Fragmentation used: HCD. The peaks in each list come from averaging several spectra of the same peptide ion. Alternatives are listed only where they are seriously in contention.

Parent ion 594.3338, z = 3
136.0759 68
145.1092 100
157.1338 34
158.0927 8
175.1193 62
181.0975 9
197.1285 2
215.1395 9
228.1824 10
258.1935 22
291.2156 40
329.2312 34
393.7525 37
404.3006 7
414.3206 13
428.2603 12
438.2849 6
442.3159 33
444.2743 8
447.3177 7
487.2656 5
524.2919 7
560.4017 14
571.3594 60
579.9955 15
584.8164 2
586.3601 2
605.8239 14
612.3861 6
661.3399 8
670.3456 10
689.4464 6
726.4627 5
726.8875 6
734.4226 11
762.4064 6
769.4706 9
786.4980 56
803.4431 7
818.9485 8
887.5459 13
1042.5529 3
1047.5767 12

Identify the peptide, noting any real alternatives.
[+144.1021]-LAIEYC[+57.0215]TPEIK[+144.1021]R
P(correct): 99%
Alternative assignments: nothing close

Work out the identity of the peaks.
y1 at 175.1193, y2 at 447.3177, y3 at 560.4017, y4 at 689.4464, y5 at 786.4980, y5(2+) at 393.7525, y6 at 887.5459, y6(2+) at 444.2743, y7 at 1047.5767, y7(2+) at 524.2919, y8(2+) at 605.8239, y9(2+) at 670.3456, y10(2+) at 726.8875, y11(2+) at 762.4064, b1 at 258.1935, b2 at 329.2312, b3 at 442.3159, b4 at 571.3594, b5 at 734.4226, y1-NH3 at 158.0927, y5-NH3 at 769.4706, y9-H2O(2+) at 661.3399, a3 at 414.3206, internal PEIK[+144.1021] at 612.3861, Imm-Y at 136.0759, whole tag at 145.1092